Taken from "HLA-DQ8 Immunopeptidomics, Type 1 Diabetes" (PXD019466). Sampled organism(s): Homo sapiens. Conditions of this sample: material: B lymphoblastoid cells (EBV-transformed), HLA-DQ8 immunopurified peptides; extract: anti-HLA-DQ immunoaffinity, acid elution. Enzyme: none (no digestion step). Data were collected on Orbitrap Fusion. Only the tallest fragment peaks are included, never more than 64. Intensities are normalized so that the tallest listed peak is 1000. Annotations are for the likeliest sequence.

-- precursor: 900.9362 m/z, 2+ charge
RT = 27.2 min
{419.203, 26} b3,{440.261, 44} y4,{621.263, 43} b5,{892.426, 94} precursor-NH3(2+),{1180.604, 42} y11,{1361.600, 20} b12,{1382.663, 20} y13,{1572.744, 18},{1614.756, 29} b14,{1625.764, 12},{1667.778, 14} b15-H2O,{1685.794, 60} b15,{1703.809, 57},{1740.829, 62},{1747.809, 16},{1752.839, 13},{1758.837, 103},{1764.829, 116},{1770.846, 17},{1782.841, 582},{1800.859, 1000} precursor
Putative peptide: RFDSDAASPREEPRAP
Estimated confidence: 90%
Formula: C75H117N25O27 | Precursor mass error: +1.5 ppm | Matched intensity: 58% | Source protein: HLA class I histocompatibility antigen, B alpha chain (HLA-B, P01889) | Residues: 59-74 | Measured neutral mass: 1799.858 Da